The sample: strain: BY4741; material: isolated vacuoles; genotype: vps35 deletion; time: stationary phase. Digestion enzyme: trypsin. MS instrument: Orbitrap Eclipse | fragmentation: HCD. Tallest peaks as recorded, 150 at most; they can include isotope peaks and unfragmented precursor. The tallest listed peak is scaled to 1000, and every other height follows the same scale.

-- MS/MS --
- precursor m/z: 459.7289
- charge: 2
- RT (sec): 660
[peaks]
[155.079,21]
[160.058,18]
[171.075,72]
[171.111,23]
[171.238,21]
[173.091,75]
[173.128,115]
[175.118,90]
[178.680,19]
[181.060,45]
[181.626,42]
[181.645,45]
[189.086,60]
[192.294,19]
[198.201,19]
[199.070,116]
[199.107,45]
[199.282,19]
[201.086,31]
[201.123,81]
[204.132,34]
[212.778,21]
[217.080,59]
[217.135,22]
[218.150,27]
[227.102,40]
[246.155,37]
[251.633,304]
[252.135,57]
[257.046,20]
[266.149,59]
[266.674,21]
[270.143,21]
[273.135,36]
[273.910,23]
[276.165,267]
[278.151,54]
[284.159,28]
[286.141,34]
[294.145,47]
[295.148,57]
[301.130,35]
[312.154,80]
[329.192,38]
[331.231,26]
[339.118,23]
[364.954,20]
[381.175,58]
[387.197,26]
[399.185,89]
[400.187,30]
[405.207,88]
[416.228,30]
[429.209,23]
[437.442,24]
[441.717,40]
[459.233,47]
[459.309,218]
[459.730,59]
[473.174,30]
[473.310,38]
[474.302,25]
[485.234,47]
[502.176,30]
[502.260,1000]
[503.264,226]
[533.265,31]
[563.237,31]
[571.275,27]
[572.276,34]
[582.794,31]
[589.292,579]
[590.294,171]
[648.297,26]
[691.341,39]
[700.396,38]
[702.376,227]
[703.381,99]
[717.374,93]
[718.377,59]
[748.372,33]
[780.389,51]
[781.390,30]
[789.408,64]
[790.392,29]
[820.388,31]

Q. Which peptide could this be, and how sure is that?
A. ESLSPETR
Posterior probability: 99%

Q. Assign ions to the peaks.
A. SL-CO internal at 173.128, y1 at 175.118, a2 at 189.086, b2-H2O at 199.070, PE-CO internal at 199.107, SL internal at 201.123, b2 at 217.080, PE internal at 227.102, y4++ at 251.633, y4++ M+1 at 252.135, y2 at 276.165, y5-H2O++ at 286.141, y5++ at 295.148, b3-H2O at 312.154, y3-H2O at 387.197, b4-H2O at 399.185, b4-H2O M+1 at 400.187, y3 at 405.207, precursor++ at 459.730, y4-NH3 at 485.234, y4 at 502.260, y4 M+1 at 503.264, y5-H2O at 571.275, y5 at 589.292, y5 M+1 at 590.294, y6 at 702.376, y6 M+1 at 703.381, y7 at 789.408

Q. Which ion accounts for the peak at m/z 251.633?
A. The ion at m/z 251.633 is y4++, corresponding to the last 4 residues (PETR), charge 2+.

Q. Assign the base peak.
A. m/z 502.260 represents y4, namely the last 4 residues (PETR), charge 1+.

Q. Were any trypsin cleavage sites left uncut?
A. There are none.